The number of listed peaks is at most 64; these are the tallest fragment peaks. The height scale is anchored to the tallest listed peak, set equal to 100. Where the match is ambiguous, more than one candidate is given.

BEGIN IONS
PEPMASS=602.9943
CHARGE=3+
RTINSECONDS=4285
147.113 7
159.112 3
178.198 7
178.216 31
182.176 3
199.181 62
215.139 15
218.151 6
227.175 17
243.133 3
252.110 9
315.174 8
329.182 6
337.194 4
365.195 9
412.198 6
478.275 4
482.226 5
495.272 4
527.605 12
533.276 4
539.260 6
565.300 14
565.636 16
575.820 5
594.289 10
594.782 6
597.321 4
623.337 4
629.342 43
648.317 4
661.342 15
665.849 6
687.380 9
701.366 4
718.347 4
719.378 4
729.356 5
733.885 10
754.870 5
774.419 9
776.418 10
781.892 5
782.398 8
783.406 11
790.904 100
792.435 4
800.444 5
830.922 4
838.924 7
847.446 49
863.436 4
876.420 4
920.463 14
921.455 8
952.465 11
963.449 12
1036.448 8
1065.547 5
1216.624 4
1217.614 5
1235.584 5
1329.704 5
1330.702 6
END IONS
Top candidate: ILGGHLD(-h2o)AKGSFPWQAK
Reliability: probable
Formula: C85H127N23O21; Theoretical neutral mass: 1805.9577 Da; Error: +1.9 ppm; Intensity explained: 64%; Backbone bonds with an ion: 11 of 16; Observed mass: 1805.961 Da
Fragment annotation:
147.113: y1
218.151: y2
629.342: y5
315.174: y5++
776.418: y6
863.436: y7
920.463: y8
1216.624: y11
1329.704: y12
733.885: y13++
790.904: y15++
527.605: y15+++
847.446: y16++
565.300: y16+++
227.175: b2
478.275: b5
830.922: b16++
329.182: y3-NH3
781.892: y15-H2O++
782.398: y15-NH3++
838.924: y16-NH3++
199.181: a2
597.321: prec-NH3+++
252.110: GGH internal
365.195: LGGH internal
412.198: PWQ internal
565.636: y16+++ isotope
1330.702: y12 isotope

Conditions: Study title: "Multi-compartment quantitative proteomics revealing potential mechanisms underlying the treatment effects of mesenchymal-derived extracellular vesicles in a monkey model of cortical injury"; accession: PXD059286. The sample under study is from Macaca mulatta. Aged female rhesus monkeys received a cortical injury to the hand area of primary motor cortex and were given intravenous vehicle (PBS) or mesenchymal stromal cell-derived extracellular vesicles; brain tissue, CSF and plasma proteomes were profiled over time. These runs are depleted plasma collected 14 days after injury, before the second infusion, from six monkeys. The sample: material: depleted plasma; health: cortical injury of primary motor cortex; time: 14 days after injury (before second infusion). Proteolytic enzyme: trypsin. Fragmentation was carried out by HCD, with Orbitrap Fusion Lumos as the instrument.